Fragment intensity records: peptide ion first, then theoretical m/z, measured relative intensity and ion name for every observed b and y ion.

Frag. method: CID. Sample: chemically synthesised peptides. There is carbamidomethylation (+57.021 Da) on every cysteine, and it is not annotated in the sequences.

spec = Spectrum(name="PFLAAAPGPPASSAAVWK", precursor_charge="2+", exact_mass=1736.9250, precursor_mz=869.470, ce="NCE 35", MZ=[333.192,358.213,429.250,458.748,500.287,571.324,574.335,584.311,619.830,668.377,725.398,747.409,1013.541,1070.563,1164.605,1167.616,1235.642,1238.653,1306.679,1309.690,1380.727,1405.747], relInt=[0.02,0.05,0.06,0.02,0.12,0.41,0.02,0.03,0.01,0.03,0.04,0.02,0.07,0.04,0.01,1.00,0.01,0.12,0.01,0.04,0.02,0.04], label=["y2","b3","b4","y9++","b5","b6","y5","y12++","y13++","b7","b8","y16++","y10","y11","b13","y12","b14","y13","b15","y14","y15","b16"])

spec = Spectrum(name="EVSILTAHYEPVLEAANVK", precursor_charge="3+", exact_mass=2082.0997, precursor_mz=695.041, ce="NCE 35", MZ=[229.118,316.150,360.224,372.716,426.235,431.261,470.777,502.298,507.766,535.298,542.318,572.288,616.830,620.814,631.341,643.366,670.348,685.359,714.403,720.878,726.890,744.425,771.402,791.412,826.930,827.944,843.493,851.462,862.449,884.486,919.470,928.002,940.546,969.004,1143.568,1339.689], relInt=[0.03,0.01,0.10,0.13,0.01,0.17,0.81,0.33,0.02,0.01,0.03,0.18,0.03,0.10,0.53,0.05,0.11,0.11,0.01,0.23,0.14,0.61,0.53,0.12,0.10,0.91,0.08,0.03,0.13,0.08,0.04,1.00,0.43,0.03,0.17,0.01], label=["b2","b3","y3","y7++","b8++","y4","y9++","y5","b9++","y10++","b5","b10++","y11++","b11++","y6","b6","b12++","y12++","b7","y13++","b13++","y7","y14++","b14++","b15++","y15++","y8","b8","b16++","y16++","b17++","y17++","y9","b18++","b10","b12"])

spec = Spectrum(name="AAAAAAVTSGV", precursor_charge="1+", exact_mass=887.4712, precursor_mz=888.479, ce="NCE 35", MZ=[285.156,356.193,427.230,462.256,526.298,533.293,604.330,627.346,675.367,714.378,746.404,771.400], relInt=[0.05,0.12,0.33,0.04,1.00,0.08,0.05,0.60,0.05,0.67,0.08,0.60], label=["b4","b5","b6","y5","b7","y6","y7","b8","y8","b9","y9","b10"])

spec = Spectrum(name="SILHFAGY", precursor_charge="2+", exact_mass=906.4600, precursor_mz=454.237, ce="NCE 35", MZ=[182.081,201.123,239.103,310.140,314.207,354.179,363.700,410.721,594.267,598.335,669.372,707.351,726.393], relInt=[0.60,0.14,0.31,0.03,0.02,0.09,0.11,0.03,0.07,0.06,0.42,0.35,1.00], label=["y1","b2","y2","y3","b3","y6++","b7++","y7++","y5","b5","b6","y6","b7"])

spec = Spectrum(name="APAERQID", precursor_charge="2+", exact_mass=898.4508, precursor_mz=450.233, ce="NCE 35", MZ=[169.097,240.134,247.129,327.172,330.669,366.188,369.177,375.187,383.714,414.714,525.278,531.289,653.337,660.331,731.368,766.421,828.421], relInt=[0.09,0.03,0.05,0.08,0.02,0.06,0.03,0.15,0.65,1.00,0.03,0.06,0.14,0.08,0.29,0.05,0.02], label=["b2","b3","y2","b6++","y5++","y6++","b4","y3","b7++","y7++","b5","y4","b6","y5","y6","b7","y7"])

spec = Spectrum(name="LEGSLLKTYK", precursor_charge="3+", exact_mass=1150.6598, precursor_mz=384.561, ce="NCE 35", MZ=[243.134,411.224,455.274,519.795,539.319,652.403], relInt=[0.12,0.02,1.00,0.56,0.02,0.01], label=["b2","y3","y8++","y9++","y4","y5"])

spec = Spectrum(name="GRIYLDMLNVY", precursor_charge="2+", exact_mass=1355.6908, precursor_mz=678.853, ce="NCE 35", MZ=[214.130,281.150,395.193,425.218,481.760,490.277,508.277,538.781,588.316,603.361,639.317,650.342,718.388,754.344,849.429,867.428,962.513,1076.556,1175.624], relInt=[0.01,0.06,0.02,0.02,0.02,0.02,0.03,0.16,1.00,0.05,0.02,0.03,0.04,0.01,0.06,0.01,0.11,0.18,0.05], label=["b2","y2","y3","b7++","b8++","b4","y4","b9++","b10++","b5","y5","y10++","b6","y6","b7","y7","b8","b9","b10"])

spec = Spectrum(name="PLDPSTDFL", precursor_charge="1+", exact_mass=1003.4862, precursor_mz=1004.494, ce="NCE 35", MZ=[326.171,423.224,495.245,510.256,582.277,611.304,679.330,726.330,794.357,873.399,907.441], relInt=[0.03,0.02,0.02,0.07,0.03,0.08,1.00,0.57,0.25,0.98,0.09], label=["b3","b4","y4","b5","y5","b6","y6","b7","y7","b8","y8"])